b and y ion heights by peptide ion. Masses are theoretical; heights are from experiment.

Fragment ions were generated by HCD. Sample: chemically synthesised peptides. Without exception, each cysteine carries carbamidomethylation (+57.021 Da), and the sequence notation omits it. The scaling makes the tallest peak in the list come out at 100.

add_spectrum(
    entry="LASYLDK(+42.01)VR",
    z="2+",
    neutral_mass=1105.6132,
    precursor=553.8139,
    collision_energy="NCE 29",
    masses=np.array([175.119, 185.128, 272.160, 274.187, 336.706, 418.237, 435.224, 444.293, 461.753, 548.308, 559.320, 672.404, 835.467, 922.499, 993.536]),
    heights=np.array([7, 38, 13, 5, 5, 5, 4, 12, 3, 1, 50, 65, 30, 100, 25]),
    ann=["y1", "b2", "b3", "y2", "y5++", "y6++", "b4", "y3", "y7++", "b5", "y4", "y5", "y6", "y7", "y8"]
)

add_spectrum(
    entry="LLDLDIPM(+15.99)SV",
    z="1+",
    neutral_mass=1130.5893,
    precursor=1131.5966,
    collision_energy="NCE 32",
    masses=np.array([227.175, 342.202, 352.154, 449.206, 455.286, 562.291, 570.313, 683.397]),
    heights=np.array([6, 16, 7, 100, 5, 4, 22, 3]),
    ann=["b2", "b3", "y3", "y4", "b4", "y5", "b5", "b6"]
)

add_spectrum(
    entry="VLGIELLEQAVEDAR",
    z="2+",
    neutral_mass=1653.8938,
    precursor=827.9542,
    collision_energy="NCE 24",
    masses=np.array([175.119, 213.160, 246.156, 270.181, 361.183, 383.265, 490.226, 512.308, 572.304, 589.294, 625.392, 636.825, 660.331, 693.367, 721.878, 738.476, 778.420, 788.390, 867.519, 917.432, 995.577, 1030.516, 1066.614, 1143.600, 1165.683, 1272.643, 1294.725, 1385.727, 1409.752, 1442.749, 1480.789]),
    heights=np.array([10, 22, 25, 38, 22, 22, 46, 37, 1, 33, 49, 5, 42, 4, 8, 29, 10, 51, 15, 100, 10, 71, 15, 46, 10, 69, 4, 4, 2, 26, 2]),
    ann=["y1", "b2", "y2", "b3", "y3", "b4", "y4", "b5", "y10++", "y5", "b6", "y11++", "y6", "y12++", "y13++", "b7", "y14++", "y7", "b8", "y8", "b9", "y9", "b10", "y10", "b11", "y11", "b12", "y12", "b13", "y13", "b14"]
)

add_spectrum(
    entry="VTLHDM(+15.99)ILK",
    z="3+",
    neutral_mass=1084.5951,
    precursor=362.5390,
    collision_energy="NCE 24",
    masses=np.array([147.113, 187.144, 201.123, 260.197, 373.281, 386.705, 443.247, 493.771, 520.316, 635.343, 713.329, 772.402, 826.413]),
    heights=np.array([13, 23, 6, 5, 1, 66, 40, 100, 4, 17, 1, 26, 1]),
    ann=["y1", "y3++", "b2", "y2", "y3", "y6++", "y7++", "y8++", "y4", "y5", "b6", "y6", "b7"]
)